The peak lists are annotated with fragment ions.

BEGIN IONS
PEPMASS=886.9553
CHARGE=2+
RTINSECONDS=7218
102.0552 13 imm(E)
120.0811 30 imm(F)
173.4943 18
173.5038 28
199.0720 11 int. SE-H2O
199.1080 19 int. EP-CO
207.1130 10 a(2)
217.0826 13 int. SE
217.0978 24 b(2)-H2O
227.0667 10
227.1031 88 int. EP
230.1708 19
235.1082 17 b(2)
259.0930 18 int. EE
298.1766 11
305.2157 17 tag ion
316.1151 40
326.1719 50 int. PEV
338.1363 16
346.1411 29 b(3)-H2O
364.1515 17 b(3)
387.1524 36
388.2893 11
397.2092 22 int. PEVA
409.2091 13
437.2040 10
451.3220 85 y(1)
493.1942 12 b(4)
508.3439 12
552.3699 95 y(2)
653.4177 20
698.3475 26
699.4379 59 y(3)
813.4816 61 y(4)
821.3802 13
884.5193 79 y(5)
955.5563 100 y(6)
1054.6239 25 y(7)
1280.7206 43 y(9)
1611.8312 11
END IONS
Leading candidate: FSEEPEVAANFTK(+304.21)
Assignment confidence: 0.99
Modifications: a TMTpro tag on K13
Elemental formula: C74[13C]7H122N16[15N]2O26
Calculated mass: 1771.8953 Da
Explained intensity: 76%
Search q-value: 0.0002
Source protein: Nucleolar protein 56 (Nop56, Q9D6Z1)
Organism: Mus musculus
Measured neutral mass: 1771.896 Da

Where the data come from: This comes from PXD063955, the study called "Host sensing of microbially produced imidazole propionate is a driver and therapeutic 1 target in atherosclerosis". This sample is of Mus musculus origin. Protease used: trypsin. Tandem mass spectra were obtained on Orbitrap Fusion by means of HCD fragmentation.